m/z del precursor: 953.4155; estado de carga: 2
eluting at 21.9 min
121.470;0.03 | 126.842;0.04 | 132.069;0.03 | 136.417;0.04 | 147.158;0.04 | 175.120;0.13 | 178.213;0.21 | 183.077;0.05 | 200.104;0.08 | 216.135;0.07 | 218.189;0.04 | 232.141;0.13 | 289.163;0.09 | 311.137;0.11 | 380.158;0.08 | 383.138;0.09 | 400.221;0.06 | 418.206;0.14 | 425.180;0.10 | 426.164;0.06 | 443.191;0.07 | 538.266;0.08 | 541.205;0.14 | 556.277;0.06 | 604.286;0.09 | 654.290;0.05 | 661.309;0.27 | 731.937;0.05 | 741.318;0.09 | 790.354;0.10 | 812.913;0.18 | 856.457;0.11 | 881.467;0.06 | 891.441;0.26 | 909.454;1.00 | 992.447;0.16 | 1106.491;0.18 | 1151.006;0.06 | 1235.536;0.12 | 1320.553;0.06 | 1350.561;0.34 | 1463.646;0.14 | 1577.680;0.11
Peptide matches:
1) EAQNLDENTTEGWENR (high)
Monoisotopic mass: 1904.8137 Da | Precursor mass error: +1.5 ppm | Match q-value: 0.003 | Source protein: Histone-lysine N-methyltransferase SETD5 (SETD5, Q9C0A6) | Position in protein: 194-209 | Organism: Homo sapiens | Measured neutral mass: 1904.816 Da | Termini: one end was not made by the enzyme | Order not fixed by the main ion series: E1-Q3
Identified fragments:
175.120	y1
183.077	b2-H2O
200.104	int(AQ)
289.163	y2
311.137	b3-H2O
418.206	y3
425.180	b4-H2O
426.164	b4-NH3
443.191	b4
538.266	b5-H2O
556.277	b5
604.286	y4
661.309	y5
790.354	y6
992.447	y8
1106.491	y9
1235.536	y10
1350.561	y11
1463.646	y12
1577.680	y13

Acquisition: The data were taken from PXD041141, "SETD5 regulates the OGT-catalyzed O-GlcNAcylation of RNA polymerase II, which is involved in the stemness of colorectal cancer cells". Source organism: Homo sapiens. Recorded for this sample: strain: HEK293T; material: cells, anti-FLAG immunoprecipitate (SETD5 gel band); genotype: Flag-SETD5 and OGT overexpression; treatment: Thiamet-G (OGA inhibitor); extract: anti-FLAG immunoprecipitation, in-gel tryptic digest. Proteolysis was carried out with trypsin. Fragmentation: HCD; instrument: Orbitrap Fusion Lumos.